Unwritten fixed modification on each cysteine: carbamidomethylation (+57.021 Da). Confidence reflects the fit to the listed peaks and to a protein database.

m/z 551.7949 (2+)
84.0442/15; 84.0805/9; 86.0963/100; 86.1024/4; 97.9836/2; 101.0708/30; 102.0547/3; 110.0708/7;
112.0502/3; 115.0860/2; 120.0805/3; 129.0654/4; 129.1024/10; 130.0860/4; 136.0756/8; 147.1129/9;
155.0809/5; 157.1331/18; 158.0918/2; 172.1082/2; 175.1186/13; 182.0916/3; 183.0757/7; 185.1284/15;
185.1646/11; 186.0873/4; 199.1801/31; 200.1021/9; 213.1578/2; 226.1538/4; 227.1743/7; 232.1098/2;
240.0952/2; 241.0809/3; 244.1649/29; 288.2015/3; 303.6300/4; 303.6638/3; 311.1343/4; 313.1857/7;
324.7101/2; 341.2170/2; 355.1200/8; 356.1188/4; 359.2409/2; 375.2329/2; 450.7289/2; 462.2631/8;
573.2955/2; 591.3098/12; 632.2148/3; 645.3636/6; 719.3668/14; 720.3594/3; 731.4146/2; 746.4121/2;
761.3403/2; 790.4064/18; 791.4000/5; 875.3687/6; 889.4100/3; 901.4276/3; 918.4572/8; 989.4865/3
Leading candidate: LAQAQESSLR
P(correct): 0.99
Calculated monoisotopic mass: 1101.5778 Da | Share of listed intensity explained: 55% | Bonds covered: 9 of 9 | Protein's organism: Homo sapiens
Fragment annotation:
ion	m/z
immonium L/I	86.0963
immonium Q	101.0708
y7	790.4064
a2	157.1331
immonium E-18	84.0442
b2	185.1284
y6	719.3668
y1	175.1186
y5	591.3098
internal-AQ	200.1021
y4	462.2631
y8	918.4572
b3	313.1857
immonium E	102.0547
y9	989.4865
y8-17	901.4276
y2	288.2015
y1-17	158.0918
internal-AQ-28	172.1082
y8-18^2	450.7289
y3	375.2329
y5-18	573.2955

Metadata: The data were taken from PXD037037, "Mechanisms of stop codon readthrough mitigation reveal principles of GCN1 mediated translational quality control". Species in the dataset: Caenorhabditis elegans and Homo sapiens. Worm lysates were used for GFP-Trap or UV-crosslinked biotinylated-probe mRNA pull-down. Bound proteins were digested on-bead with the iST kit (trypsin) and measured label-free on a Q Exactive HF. The digestion used trypsin. Data were collected with HCD fragmentation on Q Exactive HF.